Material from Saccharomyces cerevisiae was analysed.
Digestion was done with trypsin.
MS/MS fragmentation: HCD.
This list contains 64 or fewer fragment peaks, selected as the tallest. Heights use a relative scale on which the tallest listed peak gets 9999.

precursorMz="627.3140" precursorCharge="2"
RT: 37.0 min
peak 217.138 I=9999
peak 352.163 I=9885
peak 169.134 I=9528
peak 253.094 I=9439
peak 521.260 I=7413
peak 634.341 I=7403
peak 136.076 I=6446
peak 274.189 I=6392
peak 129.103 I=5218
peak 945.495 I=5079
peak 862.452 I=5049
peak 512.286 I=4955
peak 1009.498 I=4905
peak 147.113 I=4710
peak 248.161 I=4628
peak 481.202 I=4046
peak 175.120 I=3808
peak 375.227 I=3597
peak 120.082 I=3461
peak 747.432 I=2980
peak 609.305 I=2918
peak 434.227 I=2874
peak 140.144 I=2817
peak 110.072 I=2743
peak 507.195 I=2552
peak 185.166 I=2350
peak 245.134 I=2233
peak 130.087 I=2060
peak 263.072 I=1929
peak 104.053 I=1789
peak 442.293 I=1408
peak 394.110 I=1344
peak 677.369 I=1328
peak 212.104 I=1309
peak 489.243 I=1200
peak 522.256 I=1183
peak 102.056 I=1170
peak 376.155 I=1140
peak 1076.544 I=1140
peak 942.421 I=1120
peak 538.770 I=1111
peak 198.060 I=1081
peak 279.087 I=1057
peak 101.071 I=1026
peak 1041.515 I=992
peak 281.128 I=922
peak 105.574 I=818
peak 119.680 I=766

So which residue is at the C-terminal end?
Residue: lysine (K).

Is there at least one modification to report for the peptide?
Yes, oxidation on M3.

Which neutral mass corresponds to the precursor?
It is 1252.613 Da, since (m/z − 1.00728) × 2 gives that value.

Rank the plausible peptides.
LMM(+15.99)DIISGETK 99%

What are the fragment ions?
102.056 imm(E)
104.053 imm(M)
129.103 y1-H2O
130.087 y1-NH3
147.113 y1
217.138 a2
245.134 b2
248.161 y2
376.155 int(M(+15.99)DI)
394.110 int(MM(+15.99)D)
434.227 y4
489.243 int(M(+15.99)DII)
507.195 b4
521.260 y5
634.341 y6
747.432 y7
862.452 y8
945.495 y9-CH4SO
1009.498 y9